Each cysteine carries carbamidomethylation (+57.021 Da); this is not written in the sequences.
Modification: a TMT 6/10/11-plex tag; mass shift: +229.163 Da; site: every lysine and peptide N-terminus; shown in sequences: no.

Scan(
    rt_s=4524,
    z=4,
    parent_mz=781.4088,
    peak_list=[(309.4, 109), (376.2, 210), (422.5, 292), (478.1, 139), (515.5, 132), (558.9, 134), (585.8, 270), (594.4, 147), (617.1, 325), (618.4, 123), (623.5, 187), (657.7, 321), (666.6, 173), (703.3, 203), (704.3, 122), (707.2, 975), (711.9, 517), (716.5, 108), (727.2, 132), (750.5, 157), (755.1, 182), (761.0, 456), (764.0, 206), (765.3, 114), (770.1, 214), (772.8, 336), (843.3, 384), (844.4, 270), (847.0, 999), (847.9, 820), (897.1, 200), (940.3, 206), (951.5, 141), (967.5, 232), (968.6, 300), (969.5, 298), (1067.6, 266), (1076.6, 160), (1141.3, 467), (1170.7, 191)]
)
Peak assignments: y1 = 376.2, y4 = 617.1, y4^2 = 309.4, y6 = 843.3, y6^2 = 422.5, y13^2 = 847.0, y15^2 = 940.3, y16^2 = 968.6, b5 = 703.3, b11^2 = 594.4, b13^2 = 666.6, b5 isotope = 704.3, y6 isotope = 844.4
First choice: VVGSMPTAGSAGSVPENLNLFPEPGSK and a sodium ion in place of a proton (+21.982 Da), position not fixed by the fragments, probability 40% / something unlisted, probability 60%

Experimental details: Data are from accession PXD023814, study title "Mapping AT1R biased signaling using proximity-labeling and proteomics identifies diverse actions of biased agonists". The sample is from Homo sapiens. Conditions of this sample: material: cells (streptavidin-enriched proximity-labeled proteins); genotype: doxycycline-inducible AT1R-APEX overexpression; extract: biotin-streptavidin enrichment; method: TMT multiplexed labeling, Orbitrap. The proteins were cleaved with trypsin. Precursors were fragmented using CID. MS2 resolution: low (0.5 m/z tolerance).